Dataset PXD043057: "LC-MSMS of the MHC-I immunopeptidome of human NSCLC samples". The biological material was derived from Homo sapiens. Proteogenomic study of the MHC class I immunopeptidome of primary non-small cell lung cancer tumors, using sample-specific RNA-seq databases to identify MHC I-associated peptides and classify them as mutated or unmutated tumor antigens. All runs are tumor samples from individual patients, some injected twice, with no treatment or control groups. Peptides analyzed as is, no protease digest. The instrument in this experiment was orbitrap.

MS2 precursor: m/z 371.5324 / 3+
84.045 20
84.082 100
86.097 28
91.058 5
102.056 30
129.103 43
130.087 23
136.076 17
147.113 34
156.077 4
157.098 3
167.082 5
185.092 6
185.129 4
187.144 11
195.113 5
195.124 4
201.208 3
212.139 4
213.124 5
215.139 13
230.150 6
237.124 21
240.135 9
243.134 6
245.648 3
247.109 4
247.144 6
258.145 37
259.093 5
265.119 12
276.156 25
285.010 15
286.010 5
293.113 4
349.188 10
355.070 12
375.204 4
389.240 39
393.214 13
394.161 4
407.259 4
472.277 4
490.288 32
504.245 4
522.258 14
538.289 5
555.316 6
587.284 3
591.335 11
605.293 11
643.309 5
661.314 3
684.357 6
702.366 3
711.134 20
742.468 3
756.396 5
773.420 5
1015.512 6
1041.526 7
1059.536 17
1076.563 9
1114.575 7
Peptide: KTYETTLEK
ID confidence: firm, 99%
PTMs: none; Molecular formula: C49H81N11O18; Precursor mass error: -0.7 ppm; Bonds covered: 7 of 8; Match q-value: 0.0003; Protein match: Albumin (ALB, P02768); Location: 375-383; Organism: Homo sapiens; Order not shown by the fragments: K1-T2
Peak annotations:
Imm-K-NH3	84.082
y1-H2O	129.103
y3	389.240
y2-H2O	258.145
y1	147.113
y4	490.288
Imm-E	102.056
Imm-L/I	86.097
y2	276.156
y1-NH3	130.087
int. TY-CO	237.124
Imm-E-H2O	84.045
Imm-Y	136.076
b4	522.258
b3	393.214
int. TL	215.139
int. TY	265.119
b5-H2O	605.293
y5	591.335
int. TL-CO	187.144
int. LE	243.134
b2	230.150
b2-NH3	213.124
y4-H2O	472.277
int. TYE	394.161
b4-H2O	504.245
int. YE	293.113
int. TY-H2O	247.109
y3 2+	195.124
b2-H2O	212.139
b3-H2O	375.204
y4 2+	245.648
y6-H2O	702.366